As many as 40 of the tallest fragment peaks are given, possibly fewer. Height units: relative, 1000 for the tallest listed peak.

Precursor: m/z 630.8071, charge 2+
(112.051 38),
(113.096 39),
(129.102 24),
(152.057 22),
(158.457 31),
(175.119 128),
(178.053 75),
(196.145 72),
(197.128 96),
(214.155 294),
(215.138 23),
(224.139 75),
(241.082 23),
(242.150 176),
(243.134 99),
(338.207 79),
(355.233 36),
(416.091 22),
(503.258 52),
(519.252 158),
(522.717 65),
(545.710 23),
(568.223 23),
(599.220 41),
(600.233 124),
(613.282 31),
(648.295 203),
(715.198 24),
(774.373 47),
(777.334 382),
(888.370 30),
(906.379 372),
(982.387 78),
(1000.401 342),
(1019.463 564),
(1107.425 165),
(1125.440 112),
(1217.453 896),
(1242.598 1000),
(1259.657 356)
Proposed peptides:
1) QLLEEESREQ, 99%
Modified residues: none
Theoretical neutral mass: 1259.5994 Da
Mass error: +0.2 ppm
Matched intensity: 37%
Bonds covered: 5 of 9
Protein match: Inner membrane protein YqjE (yqjE, P64586)
Location: 125-134
Precursor neutral mass: 1259.600 Da
Residues whose order the peaks leave open: Q1-L2, S7-Q10
Labelled peaks:
a2: 214.155
b2-18: 224.139
b2: 242.150
b3-17: 338.207
b3: 355.233
y4: 519.252
y5: 648.295
y6: 777.334
y7-18: 888.370
y7: 906.379
y8: 1019.463

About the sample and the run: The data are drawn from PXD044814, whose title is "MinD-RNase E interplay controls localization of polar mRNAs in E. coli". Material from Escherichia coli was analysed. Sample conditions: strain: chi1488 (minicell-producing); material: minicells (cell poles); extract: anti-GFP pull-down of MS2-GFP-bound RNA, on-bead tryptic digest. enzyme=trypsin. Data acquired on Q Exactive Plus. Fragment peaks have been charge-reduced to 1+ wherever their charge could be determined.